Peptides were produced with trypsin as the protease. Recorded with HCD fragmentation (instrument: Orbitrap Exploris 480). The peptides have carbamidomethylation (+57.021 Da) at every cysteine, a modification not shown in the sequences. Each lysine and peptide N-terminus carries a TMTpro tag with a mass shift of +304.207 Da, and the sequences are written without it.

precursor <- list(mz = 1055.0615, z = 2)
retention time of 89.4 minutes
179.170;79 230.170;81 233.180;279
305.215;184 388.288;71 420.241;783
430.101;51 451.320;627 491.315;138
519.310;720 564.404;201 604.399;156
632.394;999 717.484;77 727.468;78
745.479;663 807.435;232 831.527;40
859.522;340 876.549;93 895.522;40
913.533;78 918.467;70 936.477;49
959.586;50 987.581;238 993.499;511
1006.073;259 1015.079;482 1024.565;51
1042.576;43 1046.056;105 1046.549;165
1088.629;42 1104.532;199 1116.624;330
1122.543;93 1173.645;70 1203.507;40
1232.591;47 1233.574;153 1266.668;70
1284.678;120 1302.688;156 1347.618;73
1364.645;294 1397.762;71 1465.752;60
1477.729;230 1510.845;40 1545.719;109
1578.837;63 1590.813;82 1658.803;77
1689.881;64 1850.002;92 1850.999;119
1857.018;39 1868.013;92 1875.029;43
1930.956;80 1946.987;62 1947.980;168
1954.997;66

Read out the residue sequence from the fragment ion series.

Precursor: m/z 1055.0615; charge: 2+; neutral mass: 2108.108 Da.

y ladder (C-terminus first), start = water + proton (19.018):
y1 451.320: +432.302 = K(+304.21)
y2 564.404: +113.084 = L/I
y3 807.435: +243.031 = Y(+79.97)
y4 936.477: +129.042 = E
y5 993.499: +57.022 = G
y6 1122.543: +129.044 = E
y8 1364.645: +242.102 = tentatively N + Q, order unknown
y9 1477.729: +113.084 = L/I
y10 1590.813: +113.084 = L/I
y11 1689.881: +99.068 = V
Interval from the last y ion to the full peptide (MH+): 419.23 = D with the terminal +304.21

b series, N-terminal residue first, counted from a proton (1.007):
b1 420.241: +419.234 = D with the terminal +304.21
b2 519.310: +99.069 = V
b3 632.394: +113.084 = L/I
b4 745.479: +113.085 = L/I
b5 859.522: +114.043 = N
b6 987.581: +128.059 = Q
b7 1116.624: +129.043 = E
b8 1173.645: +57.021 = G
b9 1302.688: +129.043 = E
b10 1545.719: +243.031 = Y(+79.97)
b11 1658.803: +113.084 = L/I
Interval from the last b ion to the full peptide (MH+ less H2O): 432.30 = K(+304.21)

The peptide comes out as DVIINQEGEY(ph)IK, calculated mass 2108.105 Da. These steps cannot tell L from I.

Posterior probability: 0.99
Interpreted peaks:
- b3, 632.394
- b1, 420.241
- b2, 519.310
- b4, 745.479
- y1, 451.320
- y5, 993.499
- b5, 859.522
- b7, 1116.624
- y8, 1364.645
- precursor-H3PO4²⁺, 1006.073
- b6, 987.581
- y3, 807.435
- y9, 1477.729
- y2, 564.404
- y6-H2O, 1104.532
- cleaved tag, 305.215
- precursor-NH3²⁺, 1046.549
- b9, 1302.688
- a3, 604.399
- y7-NH3, 1233.574
- a2, 491.315
- b9-H2O, 1284.678
- b10, 1545.719
- precursor-H2O²⁺, 1046.056
- y6, 1122.543
- y10, 1590.813
- b4-H2O, 727.468
- b11, 1658.803
- a4, 717.484
- y8-NH3, 1347.618
- y4-H2O, 918.467
- b8, 1173.645
- y11, 1689.881
- int(GEY(ph)), 430.101
- a6, 959.586
- y4, 936.477
- y7-H2O, 1232.591
- a7, 1088.629
- a5, 831.527